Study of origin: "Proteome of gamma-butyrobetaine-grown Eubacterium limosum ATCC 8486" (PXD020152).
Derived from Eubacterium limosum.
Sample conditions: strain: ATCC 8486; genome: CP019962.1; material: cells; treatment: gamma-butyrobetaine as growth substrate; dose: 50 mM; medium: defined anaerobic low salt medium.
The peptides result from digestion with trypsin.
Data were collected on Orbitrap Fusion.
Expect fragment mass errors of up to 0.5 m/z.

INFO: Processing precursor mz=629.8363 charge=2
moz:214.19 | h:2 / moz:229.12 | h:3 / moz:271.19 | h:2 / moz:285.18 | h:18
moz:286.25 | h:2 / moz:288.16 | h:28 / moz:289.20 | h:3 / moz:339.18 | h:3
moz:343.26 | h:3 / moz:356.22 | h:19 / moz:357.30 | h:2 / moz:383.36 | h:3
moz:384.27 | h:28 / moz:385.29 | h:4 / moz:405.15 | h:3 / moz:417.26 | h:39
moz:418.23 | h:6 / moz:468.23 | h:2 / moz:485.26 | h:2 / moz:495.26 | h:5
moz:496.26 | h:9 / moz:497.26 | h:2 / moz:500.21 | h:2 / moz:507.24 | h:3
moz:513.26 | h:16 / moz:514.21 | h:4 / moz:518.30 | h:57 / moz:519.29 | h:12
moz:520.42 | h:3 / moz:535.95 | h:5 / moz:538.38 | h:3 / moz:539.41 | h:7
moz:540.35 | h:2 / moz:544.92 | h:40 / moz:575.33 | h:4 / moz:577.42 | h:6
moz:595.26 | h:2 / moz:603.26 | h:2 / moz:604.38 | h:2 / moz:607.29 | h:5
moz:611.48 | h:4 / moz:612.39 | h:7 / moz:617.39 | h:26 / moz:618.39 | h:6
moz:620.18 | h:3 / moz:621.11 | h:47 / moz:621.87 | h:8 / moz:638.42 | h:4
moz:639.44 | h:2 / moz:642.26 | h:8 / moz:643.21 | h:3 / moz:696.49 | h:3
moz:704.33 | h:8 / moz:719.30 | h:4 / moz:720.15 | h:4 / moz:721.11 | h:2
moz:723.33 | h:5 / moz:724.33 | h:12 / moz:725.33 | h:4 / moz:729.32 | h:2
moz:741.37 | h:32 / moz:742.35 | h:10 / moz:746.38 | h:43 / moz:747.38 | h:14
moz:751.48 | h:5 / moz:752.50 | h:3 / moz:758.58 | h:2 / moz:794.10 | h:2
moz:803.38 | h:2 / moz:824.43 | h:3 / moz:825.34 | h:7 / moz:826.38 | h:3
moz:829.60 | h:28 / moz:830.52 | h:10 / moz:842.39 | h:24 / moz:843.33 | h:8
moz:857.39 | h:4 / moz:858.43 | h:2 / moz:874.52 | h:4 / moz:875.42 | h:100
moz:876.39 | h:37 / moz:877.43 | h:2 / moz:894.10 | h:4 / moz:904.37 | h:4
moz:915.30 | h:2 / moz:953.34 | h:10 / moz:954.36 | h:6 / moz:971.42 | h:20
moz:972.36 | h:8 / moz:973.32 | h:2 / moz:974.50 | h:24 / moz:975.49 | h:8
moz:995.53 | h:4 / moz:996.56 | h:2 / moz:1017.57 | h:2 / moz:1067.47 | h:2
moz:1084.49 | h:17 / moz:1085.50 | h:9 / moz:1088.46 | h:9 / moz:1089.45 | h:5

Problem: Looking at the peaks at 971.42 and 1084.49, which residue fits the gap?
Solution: The match is leucine or isoleucine (L/I): gap 113.07, residue mass 113.08.

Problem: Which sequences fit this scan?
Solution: GLNVEEVTELR
ID confidence: 99%

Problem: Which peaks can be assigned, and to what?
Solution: 288.16 (y2), 417.26 (y3), 518.30 (y4), 617.39 (y5), 746.38 (y6), 875.42 (y7), 974.50 (y8), 1088.46 (y9), 544.92 (y9^2+), 285.18 (b3), 384.27 (b4), 513.26 (b5), 642.26 (b6), 741.37 (b7), 842.39 (b8), 971.42 (b9), 1084.49 (b10), 271.19 (y2-17), 729.32 (y6-17), 857.39 (y7-18), 495.26 (b5-18), 496.26 (b5-17), 723.33 (b7-18), 724.33 (b7-17), 824.43 (b8-18), 825.34 (b8-17), 1067.47 (b10-17), 356.22 (a4), 485.26 (a5), 621.11 (p-18^2+), 385.29 (b4 iso1), 418.23 (y3 iso1), 497.26 (b5-17 iso1), 514.21 (b5 iso1), 519.29 (y4 iso1), 618.39 (y5 iso1), 643.21 (b6 iso1), 725.33 (b7-17 iso1), 742.35 (b7 iso1), 747.38 (y6 iso1), 826.38 (b8-17 iso1), 843.33 (b8 iso1), 876.39 (y7 iso1), 972.36 (b9 iso1), 975.49 (y8 iso1), 1085.50 (b10 iso1), 1089.45 (y9 iso1)

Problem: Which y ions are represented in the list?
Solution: y2, y3, y4, y5, y6, y7, y8 and y9.

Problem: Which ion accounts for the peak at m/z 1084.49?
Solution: The ion observed at m/z 1084.49 is b10. It represents the first 10 residues (GLNVEEVTEL), charge 1+.

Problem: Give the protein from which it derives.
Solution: Large ribosomal subunit protein uL10 (rplJ, A0AAC9W2W3), residues 31 to 41.